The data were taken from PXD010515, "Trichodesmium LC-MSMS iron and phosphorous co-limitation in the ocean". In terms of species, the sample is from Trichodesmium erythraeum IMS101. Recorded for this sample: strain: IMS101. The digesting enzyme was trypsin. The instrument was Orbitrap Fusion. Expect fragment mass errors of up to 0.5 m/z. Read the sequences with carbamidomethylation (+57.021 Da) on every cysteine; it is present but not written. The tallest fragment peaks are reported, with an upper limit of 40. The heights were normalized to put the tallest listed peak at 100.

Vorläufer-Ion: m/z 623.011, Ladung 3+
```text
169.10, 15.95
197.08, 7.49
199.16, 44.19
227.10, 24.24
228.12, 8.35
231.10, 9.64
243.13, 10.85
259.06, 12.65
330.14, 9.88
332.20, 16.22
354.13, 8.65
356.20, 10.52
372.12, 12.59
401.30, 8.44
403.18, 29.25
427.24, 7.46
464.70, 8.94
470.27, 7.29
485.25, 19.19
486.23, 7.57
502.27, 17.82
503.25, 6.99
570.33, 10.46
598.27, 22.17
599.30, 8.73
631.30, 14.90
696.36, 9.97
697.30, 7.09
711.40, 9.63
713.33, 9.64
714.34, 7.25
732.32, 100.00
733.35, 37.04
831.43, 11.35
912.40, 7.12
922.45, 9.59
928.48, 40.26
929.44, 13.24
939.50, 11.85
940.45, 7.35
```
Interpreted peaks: 732.32 = y7; 199.16 = a2; 928.48 = y9; 733.35 = y7 iso1; 403.18 = y4; 227.10 = b2; 598.27 = b5; 485.25 = b4; 502.27 = y5; 332.20 = y3; 631.30 = y6; 929.44 = y9 iso1; 939.50 = b8; 831.43 = y8; 356.20 = b3; 711.40 = b6; 922.45 = b8-NH3; 464.70 = y9(2+); 599.30 = b5 iso1; 486.23 = b4 iso1; 940.45 = b8 iso1; 470.27 = b8(2+); 503.25 = y5 iso1
Candidate peptides:
  LLEELINNPVTEVAGQK: very strong
Calculated mass: 1866.0098 Da
Bond coverage: 12 of 16
From protein: phosphoglucomutase (alpha-D-glucose-1,6-bisphosphate-dependent) (Tery_0970, Q117H1)
Position in protein: 406-422
Organism: Trichodesmium erythraeum